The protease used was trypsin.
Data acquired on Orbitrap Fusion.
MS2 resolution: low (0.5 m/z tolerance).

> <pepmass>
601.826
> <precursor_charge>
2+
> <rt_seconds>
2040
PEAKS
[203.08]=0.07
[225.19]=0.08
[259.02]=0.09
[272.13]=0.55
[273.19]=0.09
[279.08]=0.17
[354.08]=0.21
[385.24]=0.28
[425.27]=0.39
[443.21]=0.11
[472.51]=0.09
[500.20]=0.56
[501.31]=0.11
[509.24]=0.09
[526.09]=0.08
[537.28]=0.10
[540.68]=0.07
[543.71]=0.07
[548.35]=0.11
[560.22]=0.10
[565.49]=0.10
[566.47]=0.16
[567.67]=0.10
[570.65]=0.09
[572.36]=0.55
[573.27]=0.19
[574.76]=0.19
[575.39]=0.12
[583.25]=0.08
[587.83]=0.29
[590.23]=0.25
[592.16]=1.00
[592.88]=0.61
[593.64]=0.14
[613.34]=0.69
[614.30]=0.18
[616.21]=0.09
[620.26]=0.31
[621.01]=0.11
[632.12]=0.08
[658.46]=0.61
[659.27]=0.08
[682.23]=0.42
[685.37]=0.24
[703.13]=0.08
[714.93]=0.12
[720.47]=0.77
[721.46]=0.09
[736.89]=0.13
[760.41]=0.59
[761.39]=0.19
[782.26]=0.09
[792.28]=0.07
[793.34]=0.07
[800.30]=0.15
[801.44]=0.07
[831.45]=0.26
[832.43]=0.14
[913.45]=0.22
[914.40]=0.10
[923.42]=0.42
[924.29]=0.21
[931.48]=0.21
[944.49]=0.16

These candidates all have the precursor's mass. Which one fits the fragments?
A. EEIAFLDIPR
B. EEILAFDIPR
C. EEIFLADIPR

Candidate A, EEIAFLDIPR.

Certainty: 0.99
Assignments:
272.13,y(2)+
385.24,y(3)+
500.20,y(4)+
613.34,y(5)+
760.41,y(6)+
831.45,y(7)+
944.49,y(8)+
537.28,y(9)++
259.02,b(2)+
443.21,b(4)+
590.23,b(5)+
931.48,b(8)+
354.08,b(3)-H2O+
425.27,b(4)-H2O+
685.37,b(6)-H2O+
800.30,b(7)-H2O+
913.45,b(8)-H2O+
592.88,parent-H2O++
501.31,y(4)+ isotope
614.30,y(5)+ isotope
761.39,y(6)+ isotope
801.44,b(7)-H2O+ isotope
832.43,y(7)+ isotope
914.40,b(8)-H2O+ isotope